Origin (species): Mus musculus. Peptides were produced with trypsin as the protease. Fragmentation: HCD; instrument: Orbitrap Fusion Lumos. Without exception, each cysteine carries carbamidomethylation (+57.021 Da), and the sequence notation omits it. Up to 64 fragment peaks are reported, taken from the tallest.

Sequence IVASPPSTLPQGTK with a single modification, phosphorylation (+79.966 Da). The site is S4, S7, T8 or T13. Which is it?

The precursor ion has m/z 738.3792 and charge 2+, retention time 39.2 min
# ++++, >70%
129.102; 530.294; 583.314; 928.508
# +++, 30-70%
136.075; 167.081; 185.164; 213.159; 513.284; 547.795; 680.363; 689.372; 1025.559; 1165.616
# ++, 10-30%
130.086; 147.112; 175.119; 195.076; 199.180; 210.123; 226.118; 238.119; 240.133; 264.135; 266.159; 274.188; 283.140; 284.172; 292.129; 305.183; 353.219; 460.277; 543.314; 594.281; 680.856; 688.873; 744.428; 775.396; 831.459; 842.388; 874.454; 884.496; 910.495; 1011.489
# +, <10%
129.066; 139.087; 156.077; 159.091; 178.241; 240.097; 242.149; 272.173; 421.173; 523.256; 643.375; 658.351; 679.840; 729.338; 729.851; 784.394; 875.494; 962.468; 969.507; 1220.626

So it is S4: IVAS[Phospho]PPSTLPQGTK. Take y10²⁺ at 513.284, y9 at 928.508 and y10 at 1025.559: this evidence fits S4 and not S7. Fits S4, not T8: y10²⁺ at 513.284, y9 at 928.508 and y10 at 1025.559. Compatible with y10²⁺ at 513.284, y5 at 530.294 and y9 at 928.508: S4. Not compatible: T13.

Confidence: confident
Fragment matches:
* 129.102 = y1-H2O
* 130.086 = y1-NH3
* 147.112 = y1
* 185.164 = a2
* 213.159 = b2
* 226.118 = int(PQ)
* 283.140 = int(PQG)
* 305.183 = y3
* 353.219 = b4-H3PO4
* 513.284 = y10²⁺
* 530.294 = y5
* 547.795 = y11-H3PO4²⁺
* 583.314 = y12-H3PO4²⁺
* 643.375 = y6
* 744.428 = y7
* 831.459 = y8
* 910.495 = y9-H2O
* 928.508 = y9
* 1025.559 = y10
* 1165.616 = y12-H3PO4